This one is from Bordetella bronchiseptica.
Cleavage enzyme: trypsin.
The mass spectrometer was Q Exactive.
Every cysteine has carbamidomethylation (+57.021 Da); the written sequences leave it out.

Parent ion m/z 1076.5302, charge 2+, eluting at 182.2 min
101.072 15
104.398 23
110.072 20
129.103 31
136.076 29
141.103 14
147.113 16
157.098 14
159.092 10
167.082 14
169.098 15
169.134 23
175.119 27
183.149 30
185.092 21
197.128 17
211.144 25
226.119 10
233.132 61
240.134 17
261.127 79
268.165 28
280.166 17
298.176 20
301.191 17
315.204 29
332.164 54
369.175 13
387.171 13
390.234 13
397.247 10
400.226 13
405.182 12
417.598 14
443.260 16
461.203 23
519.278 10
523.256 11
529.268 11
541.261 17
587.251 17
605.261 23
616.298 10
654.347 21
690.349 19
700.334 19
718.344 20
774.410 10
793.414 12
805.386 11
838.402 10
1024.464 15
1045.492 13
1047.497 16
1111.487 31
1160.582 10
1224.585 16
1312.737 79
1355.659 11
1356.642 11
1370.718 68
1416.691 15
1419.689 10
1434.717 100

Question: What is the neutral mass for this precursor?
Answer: Evaluating 2 × (m/z − 1.00728) gives 2151.046 Da.

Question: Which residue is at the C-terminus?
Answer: The residue is lysine (K).

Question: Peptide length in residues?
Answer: The peptide has 21 residues.

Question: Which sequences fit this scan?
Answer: M(ox)LAESGLPIISADTM(ox)AEAATK
Confidence: 99%

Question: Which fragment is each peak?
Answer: 1434.717 = y14; 261.127 = b2; 1370.718 = y14-CH4SO; 233.132 = a2; 332.164 = b3; 129.103 = y1-H2O; 1111.487 = y11; 268.165 = b3-CH4SO; 605.261 = b6; 461.203 = b4; 654.347 = b7-CH4SO; 718.344 = b7; 690.349 = a7; 700.334 = b7-H2O; 197.128 = b2-CH4SO; 541.261 = b6-CH4SO; 587.251 = b6-H2O; 301.191 = y3-H2O; 1047.497 = y11-CH4SO; 147.113 = y1; 1224.585 = y12; 1024.464 = y10; 1416.691 = y14-H2O; 390.234 = y4; 838.402 = y8; 519.278 = y5; 774.410 = y15 2+; 1160.582 = y12-CH4SO

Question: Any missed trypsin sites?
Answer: The peptide contains none.